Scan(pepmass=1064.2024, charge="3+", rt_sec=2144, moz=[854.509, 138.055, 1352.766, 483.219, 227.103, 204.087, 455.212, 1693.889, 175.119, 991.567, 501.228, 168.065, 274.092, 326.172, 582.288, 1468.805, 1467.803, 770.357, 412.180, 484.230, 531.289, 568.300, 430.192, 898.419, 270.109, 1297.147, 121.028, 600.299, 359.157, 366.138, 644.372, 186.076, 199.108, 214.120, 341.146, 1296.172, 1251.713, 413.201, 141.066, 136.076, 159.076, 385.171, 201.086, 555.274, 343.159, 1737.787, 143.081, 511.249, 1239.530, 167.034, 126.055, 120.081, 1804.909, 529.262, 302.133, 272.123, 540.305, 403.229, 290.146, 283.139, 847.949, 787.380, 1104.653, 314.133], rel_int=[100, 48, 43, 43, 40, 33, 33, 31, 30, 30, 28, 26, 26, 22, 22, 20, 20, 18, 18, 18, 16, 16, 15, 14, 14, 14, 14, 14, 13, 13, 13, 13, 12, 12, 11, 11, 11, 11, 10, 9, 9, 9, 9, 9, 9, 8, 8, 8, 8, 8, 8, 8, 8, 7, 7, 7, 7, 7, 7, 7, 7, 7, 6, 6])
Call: GTEAAAVPEVELSDQPEN(+0.98)TFLHPIIQIDR
Match probability: 99%
Error: +0.7 ppm | Share of listed intensity explained: 66% | Bond coverage: 17 of 28 | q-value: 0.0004 | Protein's organism: Homo sapiens | Measured neutral mass: 3189.585 Da | Residues the ladder does not order: G1-T2, E3-A4, P8-Q15, P16-E17, P23-I24
Peaks accounted for:
| m/z | ion |
|---|---|
| 175.119 | y1 |
| 290.146 | y2 |
| 403.229 | y3 |
| 531.289 | y4 |
| 644.372 | y5 |
| 854.509 | y7 |
| 991.567 | y8 |
| 1104.653 | y9 |
| 1251.713 | y10 |
| 1352.766 | y11 |
| 1467.803 | y12 |
| 1693.889 | y14 |
| 159.076 | b2 |
| 359.157 | b4 |
| 430.192 | b5 |
| 501.228 | b6 |
| 600.299 | b7 |
| 1804.909 | y15-NH3 |
| 141.066 | b2-H2O |
| 270.109 | b3-H2O |
| 341.146 | b4-H2O |
| 412.180 | b5-H2O |
| 483.219 | b6-H2O |
| 582.288 | b7-H2O |
| 143.081 | AA internal |
| 199.108 | PE-CO internal |
| 201.086 | EA internal |
| 214.120 | AAA internal |
| 227.103 | PE internal |
| 272.123 | EAA internal |
| 302.133 | TEA internal |
| 326.172 | VPE internal |
| 343.159 | EAAA internal |
| 455.212 | PEVE internal |
| 568.300 | PEVEL internal |
| 120.081 | immonium F |
| 1468.805 | y12 isotope |

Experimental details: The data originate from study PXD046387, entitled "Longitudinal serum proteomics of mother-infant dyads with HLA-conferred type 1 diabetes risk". The sample analysed here came from Homo sapiens. Recorded for this sample: material: serum; clinical group: HLA-conferred type 1 diabetes risk; time: time of delivery. Proteolytic enzyme: trypsin. MS2 spectra: HCD, acquired on Q Exactive HF.